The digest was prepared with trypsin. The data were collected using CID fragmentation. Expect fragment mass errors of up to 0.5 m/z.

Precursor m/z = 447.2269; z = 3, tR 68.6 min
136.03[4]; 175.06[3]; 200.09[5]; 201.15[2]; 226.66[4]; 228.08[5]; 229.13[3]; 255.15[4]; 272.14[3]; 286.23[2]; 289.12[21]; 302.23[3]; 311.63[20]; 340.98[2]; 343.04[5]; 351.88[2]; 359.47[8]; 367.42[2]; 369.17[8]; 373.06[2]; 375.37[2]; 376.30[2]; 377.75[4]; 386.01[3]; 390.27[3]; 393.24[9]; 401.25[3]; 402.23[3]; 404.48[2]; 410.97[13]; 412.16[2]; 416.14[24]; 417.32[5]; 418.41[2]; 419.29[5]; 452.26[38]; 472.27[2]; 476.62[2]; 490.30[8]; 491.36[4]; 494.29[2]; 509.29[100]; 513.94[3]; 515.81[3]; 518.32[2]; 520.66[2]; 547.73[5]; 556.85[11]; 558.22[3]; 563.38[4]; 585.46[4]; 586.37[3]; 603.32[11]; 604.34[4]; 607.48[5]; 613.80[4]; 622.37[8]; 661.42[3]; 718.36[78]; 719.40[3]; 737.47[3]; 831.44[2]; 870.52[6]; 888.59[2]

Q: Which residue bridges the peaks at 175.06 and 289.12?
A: A residue mass of 114.04, that of asparagine (N), matches the observed gap of 114.06.

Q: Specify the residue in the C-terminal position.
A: Arginine, written R.

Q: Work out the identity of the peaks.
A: 175.06: y1, 289.12: y2, 452.26: y3, 509.29: y4, 622.37: y5, 311.63: y5 2+, 737.47: y6, 369.17: y6 2+, 556.85: y9 2+, 228.08: b2, 490.30: b4, 603.32: b5, 718.36: b6, 831.44: b7, 416.14: b7 2+, 888.59: b8, 272.14: y2-NH3, 472.27: b4-H2O, 136.03: immonium Y, 604.34: b5 isotope

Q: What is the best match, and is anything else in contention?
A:
  NLDFLDLGYNR [secure]

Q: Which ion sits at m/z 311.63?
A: The ion y5 2+ accounts for m/z 311.63: the last 5 residues (LGYNR), charge 2+.

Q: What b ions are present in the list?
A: b2, b4, b5, b6, b7 and b8.

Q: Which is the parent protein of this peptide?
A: Leucine-rich repeat transmembrane neuronal protein 4 (Lrrtm4, Q80XG9, Mus musculus), residues 182 to 192; it is shared, with other genes numbering 1.